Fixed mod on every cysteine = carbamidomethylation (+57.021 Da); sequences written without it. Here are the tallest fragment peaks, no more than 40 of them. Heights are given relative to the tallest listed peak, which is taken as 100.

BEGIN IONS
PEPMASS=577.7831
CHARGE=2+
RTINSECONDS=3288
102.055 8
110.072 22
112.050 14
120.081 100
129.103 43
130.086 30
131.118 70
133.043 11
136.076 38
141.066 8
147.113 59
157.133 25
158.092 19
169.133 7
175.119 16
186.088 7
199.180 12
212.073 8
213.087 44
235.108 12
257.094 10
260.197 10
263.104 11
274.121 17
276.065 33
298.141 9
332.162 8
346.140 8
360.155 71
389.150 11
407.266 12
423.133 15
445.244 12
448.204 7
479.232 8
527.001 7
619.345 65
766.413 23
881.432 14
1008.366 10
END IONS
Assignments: 147.113 -> y1 | 260.197 -> y2 | 407.266 -> y3 | 619.345 -> y5 | 766.413 -> y6 | 881.432 -> y7 | 274.121 -> b2 | 389.150 -> b3 | 129.103 -> y1-H2O | 130.086 -> y1-NH3 | 360.155 -> internal-DFP | 423.133 -> internal-CDF | 120.081 -> imm(F) | 133.043 -> imm(C(cam))
Candidate peptides:
* LCDFPDFIK [0.99]
Mods: only the fixed ones; Elemental formula: C54H79N11O15S; Calculated mass: 1153.5478 Da; Error: +3.3 ppm; Matched intensity: 53%; Measured neutral mass: 1153.552 Da; Stretches of unproven order: L1-C2, P5-D6

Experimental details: Sample conditions: organism: Treponema pedis; material: cell pellet. The peptides result from digestion with trypsin. Instrument for these spectra: Q Exactive.